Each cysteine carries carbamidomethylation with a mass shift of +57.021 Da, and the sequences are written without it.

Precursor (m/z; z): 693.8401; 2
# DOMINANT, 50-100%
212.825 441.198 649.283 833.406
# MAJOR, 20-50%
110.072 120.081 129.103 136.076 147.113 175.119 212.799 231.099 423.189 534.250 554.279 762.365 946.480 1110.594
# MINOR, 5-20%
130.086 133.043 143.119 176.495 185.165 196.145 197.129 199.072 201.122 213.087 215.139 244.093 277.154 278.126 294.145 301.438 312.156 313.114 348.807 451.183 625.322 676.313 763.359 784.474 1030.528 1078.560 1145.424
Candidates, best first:
- [Gln->pyro-Glu]-QVTELAIDTEER - confident, 99%
Modifications: cyclisation to pyroglutamate on the N-terminus
Chemical formula: C58H95N15O24
Calculated monoisotopic mass: 1385.6674 Da
Share of listed intensity explained: 47%
From protein: Eukaryotic translation initiation factor 4 gamma 1a isoform X1 (eif4g1a, A0A8M3B020)
Position in protein: 805-816
Protein's organism: Danio rerio
Ion assignments: y1 (175.119); y4 (534.250); y5 (649.283); y6 (762.365); y7 (833.406); y8 (946.480); b3 (312.156); b4 (441.198); b5 (554.279); b6 (625.322); b3-H2O (294.145); b4-H2O (423.189); VT internal (201.122); TE-H2O internal (213.087); TE internal (231.099)

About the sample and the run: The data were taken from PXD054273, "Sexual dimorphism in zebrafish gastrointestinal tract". The origin of the sample is Danio rerio. Label-free proteomics of the zebrafish gastrointestinal tract to identify proteins underlying sexual dimorphism in digestion, absorption and drug metabolism. Peptides were generated by digestion with trypsin. MS2 spectra: HCD, acquired on Q Exactive HF.